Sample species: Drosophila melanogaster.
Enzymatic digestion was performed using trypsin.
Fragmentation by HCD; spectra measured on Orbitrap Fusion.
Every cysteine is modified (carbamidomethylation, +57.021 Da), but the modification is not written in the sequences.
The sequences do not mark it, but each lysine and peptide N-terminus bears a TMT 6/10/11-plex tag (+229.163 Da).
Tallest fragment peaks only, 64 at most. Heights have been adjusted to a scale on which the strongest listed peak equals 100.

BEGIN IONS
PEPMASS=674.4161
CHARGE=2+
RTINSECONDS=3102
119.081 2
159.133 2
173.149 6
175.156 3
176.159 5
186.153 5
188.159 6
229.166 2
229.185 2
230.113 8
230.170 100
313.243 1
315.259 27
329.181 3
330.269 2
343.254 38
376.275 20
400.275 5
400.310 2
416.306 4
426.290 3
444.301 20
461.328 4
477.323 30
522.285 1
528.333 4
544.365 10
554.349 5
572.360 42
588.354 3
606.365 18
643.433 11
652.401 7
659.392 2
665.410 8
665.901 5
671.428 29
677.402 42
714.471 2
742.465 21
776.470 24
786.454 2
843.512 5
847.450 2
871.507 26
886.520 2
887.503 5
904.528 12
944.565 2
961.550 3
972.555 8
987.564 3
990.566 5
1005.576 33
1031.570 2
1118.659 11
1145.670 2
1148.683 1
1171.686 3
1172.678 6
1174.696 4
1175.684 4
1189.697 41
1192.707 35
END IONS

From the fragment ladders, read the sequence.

The precursor, m/z 674.4161 with charge state 2+, has neutral mass 1346.818 Da.

y series read C-terminus first; origin at water plus a proton (19.018):
y1 376.275: +357.257 = K(+229.16)
y2 477.323: +101.048 = T
y3 606.365: +129.042 = E
y4 677.402: +71.037 = A
y5 776.470: +99.068 = V
y6 904.528: +128.058 = Q
y7 1005.576: +101.048 = T
From the end of the y ladder to the whole peptide (MH+): 342.25 = L/I with the terminal +229.16

We read the b series from the N-terminus, starting from a proton (1.007):
b1 343.254: +342.247 = L/I with the terminal +229.16
b2 444.301: +101.047 = T
b3 572.360: +128.059 = Q
b4 671.428: +99.068 = V
b5 742.465: +71.037 = A
b6 871.507: +129.042 = E
b7 972.555: +101.048 = T
The whole peptide (MH+ - H2O) lies 357.26 above the last b ion, matching K(+229.16)

Calculated mass 1346.818 Da; matched peptide LTQVAETK. These steps cannot tell L from I.

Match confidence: very strong
Annotation: 376.275 = y1, 477.323 = y2, 606.365 = y3, 677.402 = y4, 776.470 = y5, 904.528 = y6, 1005.576 = y7, 343.254 = b1, 444.301 = b2, 572.360 = b3, 671.428 = b4, 742.465 = b5, 871.507 = b6, 972.555 = b7, 588.354 = y3-H2O, 659.392 = y4-H2O, 886.520 = y6-H2O, 887.503 = y6-NH3, 987.564 = y7-H2O, 426.290 = b2-H2O, 554.349 = b3-H2O, 315.259 = a1, 416.306 = a2, 544.365 = a3, 643.433 = a4, 714.471 = a5, 843.512 = a6, 944.565 = a7, 665.410 = precursor-H2O++, 665.901 = precursor-NH3++, 230.113 = internal TQ, 329.181 = internal TQV, 230.170 = whole tag